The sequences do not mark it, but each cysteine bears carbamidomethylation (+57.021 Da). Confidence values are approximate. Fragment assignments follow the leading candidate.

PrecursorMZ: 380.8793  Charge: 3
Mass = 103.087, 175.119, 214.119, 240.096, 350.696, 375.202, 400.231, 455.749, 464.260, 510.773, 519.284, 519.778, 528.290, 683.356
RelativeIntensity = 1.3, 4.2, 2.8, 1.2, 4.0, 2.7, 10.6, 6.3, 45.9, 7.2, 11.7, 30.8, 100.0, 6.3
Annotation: 175.119 = y1; 375.202 = precursor-NH3+++; 400.231 = y3
Best candidate: AQQVTGRQPR
Conf.: low, 60%
Other possibilities: none
Measured neutral mass: 1139.616 Da

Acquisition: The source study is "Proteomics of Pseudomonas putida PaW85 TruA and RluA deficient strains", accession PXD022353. The origin of the sample is Pseudomonas putida KT2440. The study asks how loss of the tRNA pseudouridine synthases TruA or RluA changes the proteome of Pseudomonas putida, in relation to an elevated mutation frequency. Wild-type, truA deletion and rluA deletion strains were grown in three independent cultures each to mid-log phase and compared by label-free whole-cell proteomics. Sample conditions: strain: PaW85 (KT2440 isogenic); material: whole cells; genotype: rluA deletion; medium: M9 glucose + casamino acids; time: mid-log phase. Enzyme: trypsin. Instrument used: LTQ Orbitrap XL.